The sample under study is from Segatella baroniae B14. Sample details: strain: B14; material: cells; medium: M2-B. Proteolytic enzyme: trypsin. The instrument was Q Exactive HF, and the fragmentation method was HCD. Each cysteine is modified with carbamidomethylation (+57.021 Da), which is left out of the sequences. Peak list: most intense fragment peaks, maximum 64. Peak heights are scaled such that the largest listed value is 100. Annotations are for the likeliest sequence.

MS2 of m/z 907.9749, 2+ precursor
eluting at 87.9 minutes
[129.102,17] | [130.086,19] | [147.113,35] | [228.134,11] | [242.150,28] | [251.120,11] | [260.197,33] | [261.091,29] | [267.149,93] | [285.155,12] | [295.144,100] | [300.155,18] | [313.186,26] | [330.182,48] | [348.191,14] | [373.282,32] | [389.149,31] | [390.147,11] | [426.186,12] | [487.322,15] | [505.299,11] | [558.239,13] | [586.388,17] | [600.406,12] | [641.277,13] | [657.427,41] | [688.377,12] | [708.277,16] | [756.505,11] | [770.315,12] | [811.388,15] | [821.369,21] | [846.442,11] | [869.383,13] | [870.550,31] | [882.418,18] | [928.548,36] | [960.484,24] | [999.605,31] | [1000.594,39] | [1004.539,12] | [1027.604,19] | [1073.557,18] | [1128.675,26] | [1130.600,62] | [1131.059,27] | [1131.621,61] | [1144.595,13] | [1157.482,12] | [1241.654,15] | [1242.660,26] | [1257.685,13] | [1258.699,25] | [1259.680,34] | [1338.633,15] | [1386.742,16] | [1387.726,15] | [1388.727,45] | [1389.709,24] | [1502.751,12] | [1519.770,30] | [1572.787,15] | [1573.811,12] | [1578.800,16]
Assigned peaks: 147.11 -> y1, 260.20 -> y2, 373.28 -> y3, 487.32 -> y4, 600.41 -> y5, 928.55 -> y8, 1027.60 -> y9, 1128.68 -> y10, 1257.69 -> y11, 1386.74 -> y12, 300.16 -> b3, 558.24 -> b5, 129.10 -> y1-H2O, 130.09 -> y1-NH3, 505.30 -> y9-H2O++, 770.32 -> b7-H2O, 869.38 -> b8-H2O
Sequence: ADLEEETVDNVINILK 99%
Formula: C78H131N19O30; Precursor mass error: +2.4 ppm; Matched intensity: 22%; Backbone bonds with an ion: 11 of 15; Measured neutral mass: 1813.935 Da